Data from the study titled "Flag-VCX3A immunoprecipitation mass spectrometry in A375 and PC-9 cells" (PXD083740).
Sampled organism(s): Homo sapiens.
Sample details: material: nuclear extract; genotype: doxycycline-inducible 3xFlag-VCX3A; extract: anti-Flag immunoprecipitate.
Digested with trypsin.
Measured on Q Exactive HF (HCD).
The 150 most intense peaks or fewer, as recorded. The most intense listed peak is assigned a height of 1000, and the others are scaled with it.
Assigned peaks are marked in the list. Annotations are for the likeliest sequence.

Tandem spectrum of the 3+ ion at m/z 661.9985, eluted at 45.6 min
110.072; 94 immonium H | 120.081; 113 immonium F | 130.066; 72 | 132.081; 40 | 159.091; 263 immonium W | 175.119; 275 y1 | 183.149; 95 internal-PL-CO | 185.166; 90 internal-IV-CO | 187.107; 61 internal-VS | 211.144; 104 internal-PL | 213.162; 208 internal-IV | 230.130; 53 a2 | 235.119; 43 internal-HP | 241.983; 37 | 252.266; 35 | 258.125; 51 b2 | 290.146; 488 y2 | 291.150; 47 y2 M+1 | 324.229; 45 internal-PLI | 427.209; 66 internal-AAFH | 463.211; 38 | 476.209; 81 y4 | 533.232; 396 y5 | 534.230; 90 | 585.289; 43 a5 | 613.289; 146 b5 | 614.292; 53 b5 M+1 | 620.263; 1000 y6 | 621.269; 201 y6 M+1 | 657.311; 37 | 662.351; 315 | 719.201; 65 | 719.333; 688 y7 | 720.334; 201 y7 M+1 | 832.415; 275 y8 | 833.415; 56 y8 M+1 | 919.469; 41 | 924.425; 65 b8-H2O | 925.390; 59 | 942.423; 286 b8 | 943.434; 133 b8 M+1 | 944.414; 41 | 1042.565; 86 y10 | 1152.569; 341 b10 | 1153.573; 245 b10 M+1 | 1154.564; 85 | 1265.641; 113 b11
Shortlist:
  WAAFHPTMPLIVSGADDR: firm, 99%
Chemical formula: C90H134N24O25S
Monoisotopic mass: 1982.9673 Da
Error: +3.2 ppm
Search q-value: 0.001
Protein match: Coatomer subunit alpha (COPA, P53621)
Precursor neutral mass: 1982.974 Da
Peptide ends: one end was not made by the enzyme